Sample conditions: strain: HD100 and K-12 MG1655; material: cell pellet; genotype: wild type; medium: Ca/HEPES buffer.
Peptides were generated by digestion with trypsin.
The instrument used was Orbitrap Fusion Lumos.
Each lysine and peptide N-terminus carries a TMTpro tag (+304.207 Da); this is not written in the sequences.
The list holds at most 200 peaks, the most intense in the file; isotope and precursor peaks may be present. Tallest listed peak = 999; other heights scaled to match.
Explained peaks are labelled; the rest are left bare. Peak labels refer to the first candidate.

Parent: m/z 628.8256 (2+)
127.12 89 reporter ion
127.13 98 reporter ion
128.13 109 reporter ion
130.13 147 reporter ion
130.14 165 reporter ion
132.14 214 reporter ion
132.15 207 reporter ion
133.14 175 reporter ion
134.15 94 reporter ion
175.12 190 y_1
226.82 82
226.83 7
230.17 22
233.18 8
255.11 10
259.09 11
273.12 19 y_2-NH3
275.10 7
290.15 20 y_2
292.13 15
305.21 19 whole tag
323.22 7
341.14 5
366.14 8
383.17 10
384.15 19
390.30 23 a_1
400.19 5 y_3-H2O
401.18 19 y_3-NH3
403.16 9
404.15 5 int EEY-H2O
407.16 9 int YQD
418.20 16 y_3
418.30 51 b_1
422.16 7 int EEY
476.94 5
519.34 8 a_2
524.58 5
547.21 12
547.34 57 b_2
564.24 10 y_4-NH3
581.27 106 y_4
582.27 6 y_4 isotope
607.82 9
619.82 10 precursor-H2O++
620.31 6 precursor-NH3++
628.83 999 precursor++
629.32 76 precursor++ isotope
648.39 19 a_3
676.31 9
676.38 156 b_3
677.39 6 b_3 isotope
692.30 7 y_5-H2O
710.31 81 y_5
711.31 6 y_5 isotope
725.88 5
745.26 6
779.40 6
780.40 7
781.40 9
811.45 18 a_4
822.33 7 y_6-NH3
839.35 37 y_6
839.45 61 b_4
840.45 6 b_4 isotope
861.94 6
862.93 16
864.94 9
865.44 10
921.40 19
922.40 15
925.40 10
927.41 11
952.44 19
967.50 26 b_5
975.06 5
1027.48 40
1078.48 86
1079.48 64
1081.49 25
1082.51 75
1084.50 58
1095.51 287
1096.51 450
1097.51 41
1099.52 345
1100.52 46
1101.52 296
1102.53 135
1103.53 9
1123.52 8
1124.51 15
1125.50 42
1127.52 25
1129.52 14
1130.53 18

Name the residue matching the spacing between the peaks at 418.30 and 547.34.
Measured gap 129.04 versus residue mass 129.04: a match to glutamate (E).

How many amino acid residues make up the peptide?
It has 7 residues.

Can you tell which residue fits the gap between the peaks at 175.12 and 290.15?
The residue mass of aspartate (D) is 115.03, which matches the gap of 115.03.

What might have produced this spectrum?
- LEEYQDR | confident

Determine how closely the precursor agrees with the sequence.
A theoretical m/z of 628.8257 puts the error at -0.2 ppm.

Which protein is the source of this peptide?
Nod factor export ATP-binding protein I (nodI, Q6MRE9), residues 127 to 133.